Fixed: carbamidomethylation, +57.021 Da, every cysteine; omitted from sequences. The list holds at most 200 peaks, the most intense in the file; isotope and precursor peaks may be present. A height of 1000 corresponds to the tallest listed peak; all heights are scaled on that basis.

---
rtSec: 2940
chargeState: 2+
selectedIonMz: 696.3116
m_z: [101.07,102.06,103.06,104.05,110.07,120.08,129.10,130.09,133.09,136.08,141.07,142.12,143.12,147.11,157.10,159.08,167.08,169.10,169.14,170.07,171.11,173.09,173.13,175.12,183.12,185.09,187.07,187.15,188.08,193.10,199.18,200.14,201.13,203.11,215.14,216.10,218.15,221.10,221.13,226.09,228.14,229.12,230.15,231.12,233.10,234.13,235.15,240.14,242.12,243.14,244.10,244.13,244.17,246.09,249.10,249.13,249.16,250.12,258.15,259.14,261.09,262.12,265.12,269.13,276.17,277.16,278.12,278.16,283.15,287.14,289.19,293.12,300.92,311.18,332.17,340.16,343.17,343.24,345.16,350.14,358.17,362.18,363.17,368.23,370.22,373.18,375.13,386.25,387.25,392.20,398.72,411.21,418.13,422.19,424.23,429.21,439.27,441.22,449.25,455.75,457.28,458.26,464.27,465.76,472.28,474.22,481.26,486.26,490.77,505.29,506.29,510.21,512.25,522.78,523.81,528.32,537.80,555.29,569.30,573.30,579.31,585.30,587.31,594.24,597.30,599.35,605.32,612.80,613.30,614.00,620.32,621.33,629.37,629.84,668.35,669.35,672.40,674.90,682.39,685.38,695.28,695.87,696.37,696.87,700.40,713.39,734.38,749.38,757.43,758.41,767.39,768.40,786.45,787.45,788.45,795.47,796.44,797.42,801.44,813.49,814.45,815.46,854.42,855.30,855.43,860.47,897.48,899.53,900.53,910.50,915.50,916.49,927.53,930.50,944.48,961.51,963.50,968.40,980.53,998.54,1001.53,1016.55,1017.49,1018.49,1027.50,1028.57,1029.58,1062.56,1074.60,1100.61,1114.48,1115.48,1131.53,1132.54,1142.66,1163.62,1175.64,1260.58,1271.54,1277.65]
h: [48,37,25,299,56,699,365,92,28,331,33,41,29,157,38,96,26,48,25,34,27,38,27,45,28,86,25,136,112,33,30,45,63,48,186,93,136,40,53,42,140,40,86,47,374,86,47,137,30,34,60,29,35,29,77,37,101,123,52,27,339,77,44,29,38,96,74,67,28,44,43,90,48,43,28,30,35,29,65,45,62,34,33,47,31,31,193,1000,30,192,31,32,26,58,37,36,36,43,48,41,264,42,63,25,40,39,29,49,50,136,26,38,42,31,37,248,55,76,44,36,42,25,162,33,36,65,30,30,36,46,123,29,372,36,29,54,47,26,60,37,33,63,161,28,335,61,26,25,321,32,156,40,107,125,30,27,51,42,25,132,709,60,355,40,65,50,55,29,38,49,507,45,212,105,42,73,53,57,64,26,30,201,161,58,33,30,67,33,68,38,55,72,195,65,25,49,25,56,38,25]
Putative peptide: MENYSFDINMK
Match confidence: 99%
Not ruled out: none in contention
Modifications: none; Elemental formula: C60H90N14O20S2; Precursor mass error: +13.6 ppm; Share of listed intensity explained: 27%; Bond coverage: 10 of 10; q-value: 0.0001; Precursor neutral mass: 1390.609 Da; Order not shown by the fragments: none
Marked peaks: 102.06: immonium E, 104.05: immonium M, 120.08: immonium F, 129.10: y1-H2O, 130.09: y1-NH3, 136.08: immonium Y, 147.11: y1, 233.10: a2, 261.09: b2, 278.16: y2, 343.17: internal-DIN, 350.14: internal-SFD, 375.13: b3, 392.20: y3, 505.29: y4, 506.29: y4 isotope, 620.32: y5, 749.38: y6-H2O, 767.39: y6, 768.40: y6 isotope, 854.42: y7, 855.43: y7 isotope, 1017.49: y8, 1018.49: y8 isotope, 1131.53: y9, 1260.58: y10

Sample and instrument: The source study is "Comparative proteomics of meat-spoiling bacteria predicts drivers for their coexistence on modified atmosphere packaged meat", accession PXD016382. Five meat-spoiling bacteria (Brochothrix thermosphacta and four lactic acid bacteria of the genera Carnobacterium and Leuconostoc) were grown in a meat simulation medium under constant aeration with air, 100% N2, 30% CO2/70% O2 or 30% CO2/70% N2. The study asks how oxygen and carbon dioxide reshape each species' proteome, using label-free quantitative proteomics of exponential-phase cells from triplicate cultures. Sample conditions: material: bacterial cells; medium: meat simulation medium; time: exponential growth phase. Proteins were subjected to digestion with trypsin. The measurements used Q Exactive HF-X as the mass spectrometer and HCD for fragmentation.